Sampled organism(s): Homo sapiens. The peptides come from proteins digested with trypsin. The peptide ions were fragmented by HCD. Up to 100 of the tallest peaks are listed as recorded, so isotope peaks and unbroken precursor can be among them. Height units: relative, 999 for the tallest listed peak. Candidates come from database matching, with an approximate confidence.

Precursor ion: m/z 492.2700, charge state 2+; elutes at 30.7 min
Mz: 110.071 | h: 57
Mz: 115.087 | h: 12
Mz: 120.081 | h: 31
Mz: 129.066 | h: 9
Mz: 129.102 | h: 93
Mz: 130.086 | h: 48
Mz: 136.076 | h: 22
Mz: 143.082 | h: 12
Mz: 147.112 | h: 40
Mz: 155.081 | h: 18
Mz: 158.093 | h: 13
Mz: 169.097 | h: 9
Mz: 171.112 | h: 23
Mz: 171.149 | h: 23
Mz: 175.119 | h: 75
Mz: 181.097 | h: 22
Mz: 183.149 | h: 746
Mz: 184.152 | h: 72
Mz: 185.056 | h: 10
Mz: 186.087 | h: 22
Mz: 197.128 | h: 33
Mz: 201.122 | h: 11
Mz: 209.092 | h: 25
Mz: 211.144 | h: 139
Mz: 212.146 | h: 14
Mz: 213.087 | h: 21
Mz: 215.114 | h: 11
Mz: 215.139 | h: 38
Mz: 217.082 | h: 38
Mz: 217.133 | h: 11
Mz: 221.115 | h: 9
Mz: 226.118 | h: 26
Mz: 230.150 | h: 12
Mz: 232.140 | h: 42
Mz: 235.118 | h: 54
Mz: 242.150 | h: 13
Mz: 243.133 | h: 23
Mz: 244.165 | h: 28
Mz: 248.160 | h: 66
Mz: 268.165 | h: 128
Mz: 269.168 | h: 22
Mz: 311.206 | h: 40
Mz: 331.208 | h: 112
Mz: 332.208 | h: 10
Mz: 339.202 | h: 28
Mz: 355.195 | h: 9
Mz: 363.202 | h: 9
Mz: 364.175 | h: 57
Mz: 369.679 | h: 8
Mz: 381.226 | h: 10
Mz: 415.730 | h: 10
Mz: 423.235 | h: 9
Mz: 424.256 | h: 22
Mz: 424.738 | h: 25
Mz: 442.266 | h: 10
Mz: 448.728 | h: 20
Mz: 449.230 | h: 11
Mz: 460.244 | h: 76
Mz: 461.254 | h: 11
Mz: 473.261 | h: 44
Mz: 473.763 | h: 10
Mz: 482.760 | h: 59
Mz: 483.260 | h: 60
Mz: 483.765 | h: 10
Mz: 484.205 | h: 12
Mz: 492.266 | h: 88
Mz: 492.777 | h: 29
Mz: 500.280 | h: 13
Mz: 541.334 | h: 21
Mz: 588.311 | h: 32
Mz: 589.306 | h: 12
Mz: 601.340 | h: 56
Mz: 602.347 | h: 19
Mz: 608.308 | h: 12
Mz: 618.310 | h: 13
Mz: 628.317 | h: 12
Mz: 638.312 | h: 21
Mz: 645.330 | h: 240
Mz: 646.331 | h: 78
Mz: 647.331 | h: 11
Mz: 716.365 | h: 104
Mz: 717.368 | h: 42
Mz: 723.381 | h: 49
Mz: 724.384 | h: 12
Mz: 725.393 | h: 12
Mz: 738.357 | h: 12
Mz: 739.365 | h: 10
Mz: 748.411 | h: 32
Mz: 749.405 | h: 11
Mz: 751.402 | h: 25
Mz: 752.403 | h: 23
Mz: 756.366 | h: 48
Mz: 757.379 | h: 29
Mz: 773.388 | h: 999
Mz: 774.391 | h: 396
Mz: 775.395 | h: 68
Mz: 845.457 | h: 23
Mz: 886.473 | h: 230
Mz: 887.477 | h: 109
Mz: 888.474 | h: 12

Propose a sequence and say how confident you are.
PLGAGQEVGR (confidence 90%)

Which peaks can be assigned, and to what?
773.388 -> y8, 183.149 -> a2, 774.391 -> y8 iso1, 645.330 -> y6, 886.473 -> y9, 211.144 -> b2, 268.165 -> b3, 331.208 -> y3, 887.477 -> y9 iso1, 716.365 -> y7, 492.266 -> precursor^2+, 646.331 -> y6 iso1, 175.119 -> y1, 184.152 -> a2 iso1, 775.395 -> y8 iso2, 483.260 -> precursor-H2O^2+, 756.366 -> y8-NH3, 717.368 -> y7 iso1, 232.140 -> y2, 311.206 -> a4, 588.311 -> y5, 339.202 -> b4, 171.112 -> internal LG, 269.168 -> b3 iso1, 186.087 -> internal GQ, 212.146 -> b2 iso1, 158.093 -> y1-NH3, 242.150 -> internal LGA, 888.474 -> y9 iso2, 647.331 -> y6 iso2, 215.114 -> y2-NH3, 483.765 -> precursor-H2O^2+ iso1, 129.066 -> internal GA

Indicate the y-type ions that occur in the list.
y1, y2, y3, y5, y6, y7, y8 and y9.

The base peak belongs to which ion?
The signal at m/z 773.388 is annotated y8: the last 8 residues (GAGQEVGR), charge 1+.

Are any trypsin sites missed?
Zero missed sites.